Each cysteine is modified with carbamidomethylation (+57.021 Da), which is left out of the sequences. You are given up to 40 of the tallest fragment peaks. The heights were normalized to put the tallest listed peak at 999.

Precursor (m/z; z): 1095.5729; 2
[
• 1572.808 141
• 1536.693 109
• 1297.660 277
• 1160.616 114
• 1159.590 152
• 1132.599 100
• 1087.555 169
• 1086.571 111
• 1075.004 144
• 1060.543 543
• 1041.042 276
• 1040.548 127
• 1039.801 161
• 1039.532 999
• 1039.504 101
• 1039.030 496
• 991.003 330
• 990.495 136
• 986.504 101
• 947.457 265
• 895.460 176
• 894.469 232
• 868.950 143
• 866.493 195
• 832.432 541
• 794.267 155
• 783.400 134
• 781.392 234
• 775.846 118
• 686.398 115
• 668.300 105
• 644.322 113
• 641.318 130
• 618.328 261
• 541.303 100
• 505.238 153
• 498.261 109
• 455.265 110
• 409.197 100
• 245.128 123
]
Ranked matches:
#1 IPPFYYLHVLDQNTNVTR | weak
#2 IPPFYYIHVLDQNTNVTR | weak
Precursor neutral mass: 2189.131 Da
Fragment ions (first sequence):
mz,ion
832.43,y7
947.46,y8
1060.54,y9
1159.59,y10
1572.81,y13
990.50,y16^2
1039.03,y17^2
455.27,b4
618.33,b5
781.39,b6
894.47,b7
1086.57,parent-H2O^2
1039.53,y17^2+i

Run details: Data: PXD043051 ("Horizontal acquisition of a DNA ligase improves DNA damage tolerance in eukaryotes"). The origin of the sample is Adineta vaga. Sample conditions: material: whole animal soluble protein extract. The proteins had been digested by trypsin. Spectrometer: timsTOF Pro.